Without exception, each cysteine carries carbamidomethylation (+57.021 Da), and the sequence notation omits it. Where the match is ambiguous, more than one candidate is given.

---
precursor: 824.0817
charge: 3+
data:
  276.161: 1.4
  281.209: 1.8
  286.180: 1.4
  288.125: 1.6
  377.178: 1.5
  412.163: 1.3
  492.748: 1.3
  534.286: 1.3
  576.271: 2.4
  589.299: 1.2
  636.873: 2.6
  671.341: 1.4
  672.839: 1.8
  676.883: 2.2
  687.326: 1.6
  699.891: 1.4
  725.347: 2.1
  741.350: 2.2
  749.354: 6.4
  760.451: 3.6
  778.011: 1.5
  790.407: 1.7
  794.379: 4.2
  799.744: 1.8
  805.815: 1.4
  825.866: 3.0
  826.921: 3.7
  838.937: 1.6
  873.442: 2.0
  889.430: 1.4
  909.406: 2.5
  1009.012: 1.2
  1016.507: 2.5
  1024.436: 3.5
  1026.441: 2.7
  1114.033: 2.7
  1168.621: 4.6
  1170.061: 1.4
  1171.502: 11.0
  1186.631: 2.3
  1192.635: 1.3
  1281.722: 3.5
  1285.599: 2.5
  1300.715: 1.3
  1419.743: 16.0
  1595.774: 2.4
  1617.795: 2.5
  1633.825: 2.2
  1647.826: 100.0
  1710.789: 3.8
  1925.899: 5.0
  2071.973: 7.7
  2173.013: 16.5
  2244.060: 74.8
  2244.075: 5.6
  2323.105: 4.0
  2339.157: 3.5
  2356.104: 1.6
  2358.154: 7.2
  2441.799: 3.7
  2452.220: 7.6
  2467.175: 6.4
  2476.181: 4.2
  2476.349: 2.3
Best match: IIATFK(+86.04)HTTSIFDDFAHYEK
How sure: favoured, 80%
Annotation:
2244.060  y18
2173.013  y17
1171.502  y9
2071.973  y16
1168.621  b10-18
794.379  y6
1710.789  y14
760.451  b6
1024.436  y8
1281.722  b11-18
2339.157  y19-18
1114.033  y18-17(2+)
1016.507  b17(2+)
909.406  y7
576.271  y4
1186.631  b10
838.937  b14(2+)
1170.061  y19-18(2+)
534.286  int. ATFK(+86.04)

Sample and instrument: In terms of species, the sample is from Mus musculus. Conditions of this sample: material: kidney. Protease used: trypsin. Instrument: timsTOF Pro. The software merged each recognised isotope cluster into one peak at charge 1.